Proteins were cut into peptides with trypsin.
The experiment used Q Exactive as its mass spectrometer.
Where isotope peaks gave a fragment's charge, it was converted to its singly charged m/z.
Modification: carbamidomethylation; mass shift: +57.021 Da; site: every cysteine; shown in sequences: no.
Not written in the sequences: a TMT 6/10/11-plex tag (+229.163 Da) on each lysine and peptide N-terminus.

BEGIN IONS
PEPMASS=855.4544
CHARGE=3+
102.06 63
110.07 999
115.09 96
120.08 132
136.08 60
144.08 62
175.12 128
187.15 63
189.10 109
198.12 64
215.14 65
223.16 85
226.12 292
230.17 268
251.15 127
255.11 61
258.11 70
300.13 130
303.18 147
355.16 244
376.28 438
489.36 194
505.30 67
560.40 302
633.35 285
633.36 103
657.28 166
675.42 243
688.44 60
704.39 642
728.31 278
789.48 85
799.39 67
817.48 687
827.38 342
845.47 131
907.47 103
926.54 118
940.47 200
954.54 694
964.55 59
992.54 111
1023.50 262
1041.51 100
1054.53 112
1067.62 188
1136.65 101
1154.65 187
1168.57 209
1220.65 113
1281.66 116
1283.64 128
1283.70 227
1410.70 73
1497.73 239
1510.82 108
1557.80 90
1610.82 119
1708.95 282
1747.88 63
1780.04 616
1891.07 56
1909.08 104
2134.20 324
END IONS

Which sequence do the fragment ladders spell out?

The precursor at m/z 855.4544 with charge 3+ has a neutral mass of 2563.341 Da.

y ladder as read from the C-terminus, with water plus a proton (19.018) as the base:
y1 175.12: +156.10 = R
y2 303.18: +128.06 = Q
y 907.47: +604.29 = a gap of unknown composition
y 1054.53: +147.06 = F
y 1168.57: +114.04 = N
y 1281.66: +113.09 = L/I
y 1410.70: +129.04 = E
y 1497.73: +87.03 = S
y 1610.82: +113.09 = L/I
y 1747.88: +137.06 = H
What is left from the last y ion to MH+: 816.47 = a gap of unknown composition

b ladder (N-terminus first), start = proton (1.007):
b 505.30: +504.29 = perhaps F + Q, after taking off the terminal +229.16 (order unknown)
b 633.35: +128.05 = Q
b 704.39: +71.04 = A
b 817.48: +113.09 = L/I
b 954.54: +137.06 = H
b 1067.62: +113.08 = L/I
b 1154.65: +87.03 = S
b 1283.70: +129.05 = E
b 1510.82: +227.12 = perhaps A + R, or L/I + N, or Q + V (order unknown)

These singly charged ions give only part of the sequence: [gap 504.29]QALHLSELNF[gap 604.29]QR. Leu and Ile weigh the same, so both are written L.

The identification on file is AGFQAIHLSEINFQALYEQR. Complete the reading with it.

Gap 504.29 -> (tmt)-AGF (504.290)
Gap 604.29 -> QALYE (604.286)
The peptide's calculated mass is 2563.339 Da.

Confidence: firm, 99%
Fragment assignments:
- imm E, 102.06
- imm H, 110.07
- imm F, 120.08
- imm Y, 136.08
- y1, 175.12
- int. IH-28, 223.16
- intact tag, 230.17
- int. IH, 251.15
- int. EQ, 258.11
- y2, 303.18
- b3, 505.30
- b4, 633.35
- b5, 704.39
- a6, 789.48
- b6, 817.48
- y7, 907.47
- a7, 926.54
- b7, 954.54
- y8, 1054.53
- b8, 1067.62
- b9-18, 1136.65
- b9, 1154.65
- y9, 1168.57
- y10, 1281.66
- b10, 1283.70
- y11, 1410.70
- y12, 1497.73
- b12, 1510.82
- y13, 1610.82
- y14, 1747.88